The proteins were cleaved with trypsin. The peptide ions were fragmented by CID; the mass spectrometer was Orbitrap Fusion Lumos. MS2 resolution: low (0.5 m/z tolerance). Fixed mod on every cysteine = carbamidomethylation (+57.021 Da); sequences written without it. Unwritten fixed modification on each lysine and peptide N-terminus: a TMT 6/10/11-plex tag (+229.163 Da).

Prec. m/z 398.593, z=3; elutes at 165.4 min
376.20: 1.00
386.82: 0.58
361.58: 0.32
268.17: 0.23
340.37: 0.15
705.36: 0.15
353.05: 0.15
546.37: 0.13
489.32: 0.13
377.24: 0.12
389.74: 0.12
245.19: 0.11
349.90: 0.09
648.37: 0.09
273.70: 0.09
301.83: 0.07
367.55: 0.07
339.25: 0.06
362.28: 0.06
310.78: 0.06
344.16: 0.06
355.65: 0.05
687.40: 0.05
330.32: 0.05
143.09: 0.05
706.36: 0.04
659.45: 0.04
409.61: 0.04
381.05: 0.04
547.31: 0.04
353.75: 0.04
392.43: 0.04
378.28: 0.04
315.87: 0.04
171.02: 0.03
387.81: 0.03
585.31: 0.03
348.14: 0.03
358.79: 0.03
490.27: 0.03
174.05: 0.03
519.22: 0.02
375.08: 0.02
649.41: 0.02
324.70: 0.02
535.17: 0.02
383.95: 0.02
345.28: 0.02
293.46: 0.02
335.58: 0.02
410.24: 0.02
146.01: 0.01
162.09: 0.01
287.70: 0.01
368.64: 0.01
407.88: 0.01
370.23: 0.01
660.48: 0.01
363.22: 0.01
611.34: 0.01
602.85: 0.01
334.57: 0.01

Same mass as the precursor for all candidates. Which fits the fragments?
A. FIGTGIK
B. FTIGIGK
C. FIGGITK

It's A: FIGTGIK. Matching the b and y ions to the spectrum gives 10 for A, 8 for B and 7 for C.

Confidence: almost certain, 98%
Identified fragments: 376.20: y1; 489.32: y2; 245.19: y2++; 546.37: y3; 273.70: y3++; 648.37: b4; 705.36: b5; 519.22: a3; 353.05: y5++ or b5++; 649.41: b4 isotope; 706.36: b5 isotope